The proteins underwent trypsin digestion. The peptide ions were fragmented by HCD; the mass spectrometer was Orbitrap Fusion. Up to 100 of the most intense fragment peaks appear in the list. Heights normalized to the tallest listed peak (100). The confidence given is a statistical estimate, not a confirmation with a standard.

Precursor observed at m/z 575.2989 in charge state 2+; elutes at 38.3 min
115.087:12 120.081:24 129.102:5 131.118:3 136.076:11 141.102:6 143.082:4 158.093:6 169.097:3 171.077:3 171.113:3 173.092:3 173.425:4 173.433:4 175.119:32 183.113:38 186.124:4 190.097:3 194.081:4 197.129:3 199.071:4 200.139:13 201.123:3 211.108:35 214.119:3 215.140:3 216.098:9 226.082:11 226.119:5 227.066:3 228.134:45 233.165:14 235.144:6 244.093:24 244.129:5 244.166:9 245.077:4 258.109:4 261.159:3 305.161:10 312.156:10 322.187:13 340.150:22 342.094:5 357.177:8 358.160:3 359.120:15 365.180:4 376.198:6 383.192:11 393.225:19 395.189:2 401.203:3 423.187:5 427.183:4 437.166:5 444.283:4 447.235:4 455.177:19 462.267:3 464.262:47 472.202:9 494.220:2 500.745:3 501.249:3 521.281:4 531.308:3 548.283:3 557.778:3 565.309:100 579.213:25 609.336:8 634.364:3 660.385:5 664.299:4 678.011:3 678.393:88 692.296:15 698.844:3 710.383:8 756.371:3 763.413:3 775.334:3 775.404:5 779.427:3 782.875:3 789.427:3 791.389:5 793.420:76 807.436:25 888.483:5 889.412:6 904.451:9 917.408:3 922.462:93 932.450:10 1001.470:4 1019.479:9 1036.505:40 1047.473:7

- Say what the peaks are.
  y1 at 175.119; y2 at 322.187; y3 at 393.225; y4 at 464.262; y5 at 565.309; y6 at 678.393; y7 at 793.420; y8 at 922.462; y9 at 1036.505; b2 at 228.134; b3 at 357.177; b4 at 472.202; y1-NH3 at 158.093; y2-NH3 at 305.161; y3-NH3 at 376.198; y4-NH3 at 447.235; y5-NH3 at 548.283; y6-H2O at 660.385; y7-H2O at 775.404; y8-H2O at 904.451; y9-NH3 at 1019.479; b2-NH3 at 211.108; b3-NH3 at 340.150; b4-NH3 at 455.177; a2 at 200.139; internal AA-CO at 115.087; internal AA at 143.082; internal TA at 173.092; internal LT-H2O at 197.129; internal LT at 215.140; internal NE-CO at 216.098; internal NE-H2O at 226.082; internal TAA-H2O at 226.119; internal ED-H2O at 227.066; internal NE at 244.093; internal TAA at 244.129; internal ED at 245.077; internal EDL at 358.160; internal NED at 359.120; internal DLTA at 401.203; imm(F) at 120.081

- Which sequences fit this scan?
  1) LNEDLTAAFR 0.99

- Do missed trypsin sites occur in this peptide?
  Missed sites: 0.

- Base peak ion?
  m/z 565.309 = y5; the last 5 residues (TAAFR), charge 1+.

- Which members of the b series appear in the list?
  b2, b3 and b4.

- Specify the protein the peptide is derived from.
  V-type proton ATPase catalytic subunit A (Q39442, Beta vulgaris), residues 607 to 616.